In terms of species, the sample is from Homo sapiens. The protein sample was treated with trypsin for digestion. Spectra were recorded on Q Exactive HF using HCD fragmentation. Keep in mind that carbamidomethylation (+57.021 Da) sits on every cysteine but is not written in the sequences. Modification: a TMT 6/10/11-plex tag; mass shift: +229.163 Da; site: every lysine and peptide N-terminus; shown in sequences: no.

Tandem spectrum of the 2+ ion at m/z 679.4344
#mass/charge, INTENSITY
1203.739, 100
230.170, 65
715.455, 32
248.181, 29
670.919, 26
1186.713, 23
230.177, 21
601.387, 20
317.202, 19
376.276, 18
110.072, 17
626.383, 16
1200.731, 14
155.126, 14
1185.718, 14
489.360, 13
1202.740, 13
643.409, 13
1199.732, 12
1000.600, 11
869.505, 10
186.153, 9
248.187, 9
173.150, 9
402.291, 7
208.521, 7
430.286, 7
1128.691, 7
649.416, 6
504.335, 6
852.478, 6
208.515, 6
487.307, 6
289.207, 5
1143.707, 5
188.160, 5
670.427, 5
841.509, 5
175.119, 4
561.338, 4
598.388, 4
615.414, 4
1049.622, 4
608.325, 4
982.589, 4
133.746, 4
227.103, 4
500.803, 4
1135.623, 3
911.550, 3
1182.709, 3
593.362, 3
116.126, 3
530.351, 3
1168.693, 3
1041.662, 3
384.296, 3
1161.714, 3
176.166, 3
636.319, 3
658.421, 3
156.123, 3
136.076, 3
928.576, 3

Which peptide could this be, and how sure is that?
SIGRPELK
Conf.: near certain, 99%

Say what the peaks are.
230.170 -> whole tag; 289.207 -> a1; 317.202 -> b1; 376.276 -> y1; 402.291 -> a2; 430.286 -> b2; 487.307 -> b3; 489.360 -> y2; 615.414 -> a4; 626.383 -> b4-NH3; 643.409 -> b4; 670.427 -> precursor-H2O++; 670.919 -> precursor-NH3++; 715.455 -> y4; 841.509 -> a6; 852.478 -> b6-NH3; 869.505 -> b6; 911.550 -> y6-NH3; 928.576 -> y6; 982.589 -> b7; 1041.662 -> y7

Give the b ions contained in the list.
b1, b2, b3, b4, b6 and b7.

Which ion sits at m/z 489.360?
That peak, m/z 489.360, is y2: the last 2 residues (LK), charge 1+.